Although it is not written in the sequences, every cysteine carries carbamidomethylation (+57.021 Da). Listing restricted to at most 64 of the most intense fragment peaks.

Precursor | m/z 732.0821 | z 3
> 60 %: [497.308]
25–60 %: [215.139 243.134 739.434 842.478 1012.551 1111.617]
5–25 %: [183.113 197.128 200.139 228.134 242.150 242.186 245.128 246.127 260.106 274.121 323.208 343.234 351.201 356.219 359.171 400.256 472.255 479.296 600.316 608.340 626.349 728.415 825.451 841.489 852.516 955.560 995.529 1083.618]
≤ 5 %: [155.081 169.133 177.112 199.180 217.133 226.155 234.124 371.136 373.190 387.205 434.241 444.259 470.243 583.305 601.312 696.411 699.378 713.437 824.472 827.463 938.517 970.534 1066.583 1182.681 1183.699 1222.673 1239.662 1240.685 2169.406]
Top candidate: LELKPFNIQVCLIEPGPVK (99%)
Modified residues: only the fixed ones; Molecular formula: C102H168N24O27S; Cleavages seen: 12 of 18; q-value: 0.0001; Precursor neutral mass: 2193.224 Da; Residues the ladder does not order: L1-E2, K4-N7, P17-K19
Peak annotations: {"internal PG": 155.08, "internal PV-28": 169.13, "internal PV": 197.13, "internal NI-28": 200.14, "a2": 215.14, "internal PF-28": 217.13, "internal KP": 226.16, "internal NI": 228.13, "internal IQ": 242.15, "internal LK": 242.19, "b2": 243.13, "internal PF": 245.13, "internal CL-28": 246.13, "internal VC": 260.11, "internal CL": 274.12, "y3": 343.23, "internal PGPV": 351.20, "b3": 356.22, "internal PFN": 359.17, "internal VCL": 373.19, "internal CLI": 387.21, "y4": 400.26, "internal PFNI": 472.26, "y5": 497.31, "internal PFNIQ": 600.32, "y6-18": 608.34, "y6": 626.35, "internal PFNIQV": 699.38, "y7": 739.43, "b7-18": 824.47, "b7-17": 825.45, "b7": 842.48, "y8": 852.52, "b8": 955.56, "y9-17": 995.53, "y9": 1012.55, "b9-17": 1066.58, "b9": 1083.62, "y10": 1111.62, "b10": 1182.68, "y11": 1239.66}

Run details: Protein digestion was performed with trypsin.